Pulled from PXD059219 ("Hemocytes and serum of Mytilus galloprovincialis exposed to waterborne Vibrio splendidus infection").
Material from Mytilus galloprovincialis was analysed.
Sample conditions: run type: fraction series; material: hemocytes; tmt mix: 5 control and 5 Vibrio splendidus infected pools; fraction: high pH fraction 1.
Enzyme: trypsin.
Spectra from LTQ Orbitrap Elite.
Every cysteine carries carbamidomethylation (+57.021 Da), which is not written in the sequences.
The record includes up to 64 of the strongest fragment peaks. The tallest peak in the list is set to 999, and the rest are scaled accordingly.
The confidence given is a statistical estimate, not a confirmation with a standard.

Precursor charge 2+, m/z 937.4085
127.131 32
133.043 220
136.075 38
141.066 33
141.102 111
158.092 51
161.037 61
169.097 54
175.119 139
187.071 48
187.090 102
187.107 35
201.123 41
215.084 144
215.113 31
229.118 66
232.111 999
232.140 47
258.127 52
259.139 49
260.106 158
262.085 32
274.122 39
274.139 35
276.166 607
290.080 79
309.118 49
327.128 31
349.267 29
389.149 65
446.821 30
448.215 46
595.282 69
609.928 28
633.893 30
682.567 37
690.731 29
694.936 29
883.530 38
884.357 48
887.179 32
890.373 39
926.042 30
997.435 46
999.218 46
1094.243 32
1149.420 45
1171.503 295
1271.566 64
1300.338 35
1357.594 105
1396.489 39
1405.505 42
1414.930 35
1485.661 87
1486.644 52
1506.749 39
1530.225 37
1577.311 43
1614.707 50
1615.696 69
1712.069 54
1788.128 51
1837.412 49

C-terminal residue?
Residue: arginine (R).

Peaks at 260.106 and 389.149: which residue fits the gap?
The separation is 129.043, consistent with glutamate (E) at residue mass 129.043.

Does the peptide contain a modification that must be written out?
No.

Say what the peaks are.
175.119 y1 +R | 276.166 y2 +T | 448.215 y4 +GD | 595.282 y5 +F | 884.357 y7 +CE | 997.435 y8 +I | 1171.503 y10 +SS | 1357.594 y12 +SV | 1485.661 y14 +GA | 1614.707 y15 +E | 260.106 b2 +CV | 389.149 b3 +E | 158.092 y1-NH3 | 259.139 y2-NH3 | 133.043 a1 | 232.111 a2 | 169.097 int. SV-H2O | 187.071 int. EG | 187.107 int. SV | 201.123 int. SI | 229.118 int. VE | 262.085 int. CE-CO | 274.122 int. IC | 274.139 int. SVS | 290.080 int. CE | 1615.696 y15 M+1

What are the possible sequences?
  CVEGASVSSICEFGDTR (99%)

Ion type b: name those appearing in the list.
b2 and b3.

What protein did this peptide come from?
Peptidase M24 domain-containing protein (MGAL_10B088931, A0A8B6DFV3), residues 38 to 54.

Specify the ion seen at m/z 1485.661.
mz=1485.661; ion=y14; description=the last 14 residues (GASVSSICEFGDTR), charge 1+